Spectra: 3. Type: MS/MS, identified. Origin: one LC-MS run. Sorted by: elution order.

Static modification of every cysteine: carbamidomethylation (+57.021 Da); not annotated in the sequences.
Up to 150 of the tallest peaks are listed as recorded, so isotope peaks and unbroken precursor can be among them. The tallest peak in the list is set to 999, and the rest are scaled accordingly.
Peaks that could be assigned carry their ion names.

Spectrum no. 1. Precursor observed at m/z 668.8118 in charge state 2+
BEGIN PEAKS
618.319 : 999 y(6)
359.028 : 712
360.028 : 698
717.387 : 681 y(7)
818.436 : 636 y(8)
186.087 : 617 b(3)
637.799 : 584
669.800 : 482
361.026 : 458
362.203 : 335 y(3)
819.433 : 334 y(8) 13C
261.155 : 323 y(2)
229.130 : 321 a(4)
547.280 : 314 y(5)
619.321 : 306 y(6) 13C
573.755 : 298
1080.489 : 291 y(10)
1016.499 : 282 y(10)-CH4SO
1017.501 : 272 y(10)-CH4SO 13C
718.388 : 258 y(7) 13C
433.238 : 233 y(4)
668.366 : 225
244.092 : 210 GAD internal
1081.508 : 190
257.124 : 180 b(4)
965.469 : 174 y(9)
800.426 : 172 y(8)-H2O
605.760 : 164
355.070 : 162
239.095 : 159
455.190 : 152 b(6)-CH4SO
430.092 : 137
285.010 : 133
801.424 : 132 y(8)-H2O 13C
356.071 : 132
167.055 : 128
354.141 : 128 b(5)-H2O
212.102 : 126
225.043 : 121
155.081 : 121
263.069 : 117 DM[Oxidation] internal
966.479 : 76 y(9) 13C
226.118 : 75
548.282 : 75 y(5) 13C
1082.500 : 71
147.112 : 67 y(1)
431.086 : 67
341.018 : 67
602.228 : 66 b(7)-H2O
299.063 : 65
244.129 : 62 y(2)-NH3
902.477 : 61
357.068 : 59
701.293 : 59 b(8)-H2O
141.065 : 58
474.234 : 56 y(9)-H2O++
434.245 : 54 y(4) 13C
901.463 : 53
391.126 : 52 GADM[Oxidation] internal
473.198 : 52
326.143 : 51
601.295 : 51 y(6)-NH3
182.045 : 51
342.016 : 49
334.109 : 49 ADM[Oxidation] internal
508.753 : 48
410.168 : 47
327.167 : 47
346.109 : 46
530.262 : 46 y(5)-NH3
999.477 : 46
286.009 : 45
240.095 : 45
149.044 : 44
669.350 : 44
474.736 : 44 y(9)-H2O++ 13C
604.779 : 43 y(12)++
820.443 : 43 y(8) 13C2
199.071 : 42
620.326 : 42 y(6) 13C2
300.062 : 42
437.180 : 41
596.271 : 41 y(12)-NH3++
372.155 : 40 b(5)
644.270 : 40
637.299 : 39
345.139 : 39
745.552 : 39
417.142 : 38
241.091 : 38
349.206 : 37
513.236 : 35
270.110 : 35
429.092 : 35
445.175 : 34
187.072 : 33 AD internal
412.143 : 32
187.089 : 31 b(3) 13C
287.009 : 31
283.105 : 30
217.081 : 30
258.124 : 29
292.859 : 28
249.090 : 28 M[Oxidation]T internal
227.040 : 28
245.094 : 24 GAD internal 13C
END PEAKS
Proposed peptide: GAGADM[Oxidation]TVANATNK
Confidence: 0.99
Other candidates: -

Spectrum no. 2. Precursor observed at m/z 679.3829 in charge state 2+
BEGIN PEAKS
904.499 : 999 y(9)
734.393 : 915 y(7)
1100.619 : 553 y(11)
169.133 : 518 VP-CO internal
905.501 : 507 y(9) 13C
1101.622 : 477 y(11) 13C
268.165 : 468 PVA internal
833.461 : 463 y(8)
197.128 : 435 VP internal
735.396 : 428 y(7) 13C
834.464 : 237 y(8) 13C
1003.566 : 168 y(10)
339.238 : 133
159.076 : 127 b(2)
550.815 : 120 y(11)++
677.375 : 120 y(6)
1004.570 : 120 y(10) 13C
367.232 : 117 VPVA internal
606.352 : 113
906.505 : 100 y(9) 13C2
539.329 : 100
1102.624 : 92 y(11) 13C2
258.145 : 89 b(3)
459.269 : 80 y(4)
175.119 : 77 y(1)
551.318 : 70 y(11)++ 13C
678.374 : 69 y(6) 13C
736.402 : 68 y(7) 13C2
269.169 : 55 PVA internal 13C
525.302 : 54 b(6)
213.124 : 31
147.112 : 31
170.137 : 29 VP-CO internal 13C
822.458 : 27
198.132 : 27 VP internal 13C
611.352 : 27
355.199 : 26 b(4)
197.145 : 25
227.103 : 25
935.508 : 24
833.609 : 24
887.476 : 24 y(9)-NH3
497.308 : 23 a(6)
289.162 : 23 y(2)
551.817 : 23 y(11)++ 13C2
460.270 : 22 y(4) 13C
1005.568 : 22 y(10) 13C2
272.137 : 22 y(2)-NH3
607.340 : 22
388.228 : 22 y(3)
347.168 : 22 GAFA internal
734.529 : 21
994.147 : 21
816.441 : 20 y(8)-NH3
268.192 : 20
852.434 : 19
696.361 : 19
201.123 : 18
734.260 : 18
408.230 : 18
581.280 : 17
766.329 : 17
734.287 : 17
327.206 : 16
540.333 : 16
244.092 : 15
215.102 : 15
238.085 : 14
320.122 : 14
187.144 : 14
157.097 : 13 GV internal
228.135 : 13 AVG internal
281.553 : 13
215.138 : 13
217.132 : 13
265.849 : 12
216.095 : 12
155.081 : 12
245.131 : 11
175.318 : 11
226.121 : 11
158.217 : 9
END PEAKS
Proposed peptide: TGVPVAVGAFAVNR
Confidence: 0.99
Other candidates: -

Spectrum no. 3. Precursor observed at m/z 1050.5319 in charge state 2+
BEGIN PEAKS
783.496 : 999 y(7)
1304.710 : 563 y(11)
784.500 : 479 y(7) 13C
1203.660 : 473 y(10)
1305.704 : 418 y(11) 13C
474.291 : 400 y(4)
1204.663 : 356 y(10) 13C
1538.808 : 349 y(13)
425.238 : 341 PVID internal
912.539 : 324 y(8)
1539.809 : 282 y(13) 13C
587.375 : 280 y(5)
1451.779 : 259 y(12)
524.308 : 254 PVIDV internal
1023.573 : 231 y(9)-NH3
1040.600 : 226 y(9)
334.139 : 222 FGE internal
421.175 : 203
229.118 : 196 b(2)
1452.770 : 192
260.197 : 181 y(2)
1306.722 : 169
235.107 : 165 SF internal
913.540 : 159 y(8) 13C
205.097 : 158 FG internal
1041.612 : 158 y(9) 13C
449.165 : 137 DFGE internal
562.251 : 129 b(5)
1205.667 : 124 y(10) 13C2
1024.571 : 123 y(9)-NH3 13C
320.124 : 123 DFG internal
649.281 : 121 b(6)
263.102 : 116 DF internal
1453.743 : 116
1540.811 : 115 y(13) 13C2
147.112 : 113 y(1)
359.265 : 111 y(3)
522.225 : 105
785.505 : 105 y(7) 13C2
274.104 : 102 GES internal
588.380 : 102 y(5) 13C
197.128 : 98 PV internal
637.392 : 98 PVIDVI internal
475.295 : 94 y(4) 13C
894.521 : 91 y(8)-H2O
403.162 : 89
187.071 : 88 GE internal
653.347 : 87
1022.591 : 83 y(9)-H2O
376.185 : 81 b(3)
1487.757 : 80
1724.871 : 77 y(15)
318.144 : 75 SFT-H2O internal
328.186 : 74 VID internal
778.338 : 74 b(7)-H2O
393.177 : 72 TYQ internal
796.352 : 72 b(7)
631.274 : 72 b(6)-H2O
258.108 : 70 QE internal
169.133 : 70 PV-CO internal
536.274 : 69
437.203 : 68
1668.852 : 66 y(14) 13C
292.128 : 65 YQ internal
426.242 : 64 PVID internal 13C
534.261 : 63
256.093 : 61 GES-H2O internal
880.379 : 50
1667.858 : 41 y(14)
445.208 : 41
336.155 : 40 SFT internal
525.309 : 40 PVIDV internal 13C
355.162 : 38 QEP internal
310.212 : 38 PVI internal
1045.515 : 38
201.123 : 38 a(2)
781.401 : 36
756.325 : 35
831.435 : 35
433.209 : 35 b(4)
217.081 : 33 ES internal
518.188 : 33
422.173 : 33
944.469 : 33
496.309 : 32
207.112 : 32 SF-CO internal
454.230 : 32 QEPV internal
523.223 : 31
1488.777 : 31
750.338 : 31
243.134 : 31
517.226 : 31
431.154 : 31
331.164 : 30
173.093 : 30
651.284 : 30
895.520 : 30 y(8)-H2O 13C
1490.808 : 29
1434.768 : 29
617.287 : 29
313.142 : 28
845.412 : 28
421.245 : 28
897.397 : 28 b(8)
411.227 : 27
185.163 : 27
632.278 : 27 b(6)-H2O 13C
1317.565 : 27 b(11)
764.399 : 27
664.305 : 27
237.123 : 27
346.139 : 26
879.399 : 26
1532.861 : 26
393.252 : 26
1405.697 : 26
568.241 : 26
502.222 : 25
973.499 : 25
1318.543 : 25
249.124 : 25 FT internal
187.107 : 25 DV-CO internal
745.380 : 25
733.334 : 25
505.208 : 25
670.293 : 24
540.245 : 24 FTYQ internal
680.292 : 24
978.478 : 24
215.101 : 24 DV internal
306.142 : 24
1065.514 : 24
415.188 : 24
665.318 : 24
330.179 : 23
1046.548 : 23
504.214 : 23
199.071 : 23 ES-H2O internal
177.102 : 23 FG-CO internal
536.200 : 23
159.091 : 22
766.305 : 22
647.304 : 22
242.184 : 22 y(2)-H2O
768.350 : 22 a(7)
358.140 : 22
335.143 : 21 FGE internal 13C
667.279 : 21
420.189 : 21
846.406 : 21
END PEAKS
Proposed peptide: LDFGESFTYQEPVIDVIK
Confidence: 0.99
Other candidates: -

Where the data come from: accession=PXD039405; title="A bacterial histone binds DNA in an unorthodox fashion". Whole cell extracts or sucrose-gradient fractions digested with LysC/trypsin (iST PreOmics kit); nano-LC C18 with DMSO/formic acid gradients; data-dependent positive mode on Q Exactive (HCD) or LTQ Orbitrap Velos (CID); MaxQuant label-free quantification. Conditions of this sample: organism: Bdellovibrio bacteriovorus; material: cells; extract: whole cell extract; method: Q Exactive, HCD, 120 min gradient. The digestion used trypsin. Fragmentation technique: HCD.